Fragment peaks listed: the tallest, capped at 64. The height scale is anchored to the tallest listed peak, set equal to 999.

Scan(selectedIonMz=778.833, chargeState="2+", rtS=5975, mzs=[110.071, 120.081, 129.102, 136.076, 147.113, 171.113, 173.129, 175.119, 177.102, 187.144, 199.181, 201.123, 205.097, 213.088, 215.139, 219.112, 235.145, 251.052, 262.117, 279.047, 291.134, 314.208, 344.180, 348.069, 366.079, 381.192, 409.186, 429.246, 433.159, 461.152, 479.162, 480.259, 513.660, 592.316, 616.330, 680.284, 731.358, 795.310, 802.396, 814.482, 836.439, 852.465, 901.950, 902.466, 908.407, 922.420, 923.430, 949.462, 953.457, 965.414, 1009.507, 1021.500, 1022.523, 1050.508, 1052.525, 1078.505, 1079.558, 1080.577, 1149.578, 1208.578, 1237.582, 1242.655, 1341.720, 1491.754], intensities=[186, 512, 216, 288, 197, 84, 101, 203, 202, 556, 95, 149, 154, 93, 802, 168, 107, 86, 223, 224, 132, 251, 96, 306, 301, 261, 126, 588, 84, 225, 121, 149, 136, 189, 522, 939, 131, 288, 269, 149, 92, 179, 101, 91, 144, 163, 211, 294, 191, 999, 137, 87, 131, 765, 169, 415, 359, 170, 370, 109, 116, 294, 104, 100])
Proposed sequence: C[Methylthio]ESLLGLDPATC[Methylthio]SR, 0.99
Explained intensity: 29%
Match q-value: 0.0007
Protein's organism: Rattus norvegicus
Neutral mass: 1555.651 Da
Residues the ladder does not order: C1-E2, P9-S13
Fragment annotation: 175.119: y1, 251.052: a2, 279.047: b2, 314.208: int(SLL), 348.069: b3-H2O, 366.079: b3, 461.152: b4-H2O, 479.162: b4, 680.284: y6, 795.310: y7, 908.407: y8, 965.414: y9, 1078.505: y10

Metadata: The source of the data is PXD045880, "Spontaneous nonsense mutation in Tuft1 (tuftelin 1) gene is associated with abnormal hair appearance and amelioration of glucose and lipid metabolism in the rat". Sampled organism(s): Rattus norvegicus. Sample conditions: strain: BXH6 recombinant inbred; material: liver; genotype: Tuft1 nonsense mutant. Digest: trypsin. Acquisition: HCD on Orbitrap Exploris 480.